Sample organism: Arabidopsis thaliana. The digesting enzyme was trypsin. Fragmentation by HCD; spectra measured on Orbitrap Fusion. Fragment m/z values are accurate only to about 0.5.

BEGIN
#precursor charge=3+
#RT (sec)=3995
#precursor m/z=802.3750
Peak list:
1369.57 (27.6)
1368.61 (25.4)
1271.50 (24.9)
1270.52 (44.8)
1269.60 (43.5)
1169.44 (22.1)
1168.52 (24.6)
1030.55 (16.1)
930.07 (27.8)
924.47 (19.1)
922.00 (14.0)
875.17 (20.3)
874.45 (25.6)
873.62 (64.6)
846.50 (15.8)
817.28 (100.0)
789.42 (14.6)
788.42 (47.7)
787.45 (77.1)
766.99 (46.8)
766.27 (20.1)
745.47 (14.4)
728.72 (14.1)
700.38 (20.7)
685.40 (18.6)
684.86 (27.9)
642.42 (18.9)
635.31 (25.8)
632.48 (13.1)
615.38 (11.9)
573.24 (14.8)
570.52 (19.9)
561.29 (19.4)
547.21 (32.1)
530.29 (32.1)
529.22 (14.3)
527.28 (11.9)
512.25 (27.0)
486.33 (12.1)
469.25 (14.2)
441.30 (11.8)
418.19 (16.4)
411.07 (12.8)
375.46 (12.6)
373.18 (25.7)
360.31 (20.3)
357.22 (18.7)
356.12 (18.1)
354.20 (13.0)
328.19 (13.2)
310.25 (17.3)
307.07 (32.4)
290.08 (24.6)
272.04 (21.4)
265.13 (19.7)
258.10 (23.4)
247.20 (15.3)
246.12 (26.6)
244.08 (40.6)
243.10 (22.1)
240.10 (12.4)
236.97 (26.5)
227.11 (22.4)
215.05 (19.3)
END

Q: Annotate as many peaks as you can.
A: 246.12 [y_2+ +VK] | 561.29 [y_4+ +WE] | 787.45 [y_6+ +PE] | 924.47 [y_7+ +H] | 527.28 [y_8++ +E] | 1168.52 [y_9+ +D] | 1269.60 [y_10+ +T] | 635.31 [y_10++] | 1368.61 [y_11+ +V] | 684.86 [y_11++] | 766.27 [y_12++ +Y] | 817.28 [y_13++ +T] | 873.62 [y_14++ +L] | 930.07 [y_15++ +L] | 290.08 [b_3+ +SSD] | 418.19 [b_4+ +Q] | 547.21 [b_5+ +E] | 357.22 [y_3-H2O+] | 272.04 [b_3-H2O+] | 529.22 [b_5-H2O+] | 788.42 [y_6+ M+1] | 1169.44 [y_9+ M+1]

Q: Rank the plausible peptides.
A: SSDQELLTYVTDEHPEWEVK, 0.99

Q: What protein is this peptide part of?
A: 26S proteasome non-ATPase regulatory subunit 8 homolog A (RPN12A, Q9SGW3), residues 210 to 229; it is shared, with other genes numbering 1.

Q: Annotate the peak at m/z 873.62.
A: That peak, m/z 873.62, is y_14++: the last 14 residues (LTYVTDEHPEWEVK), charge 2+.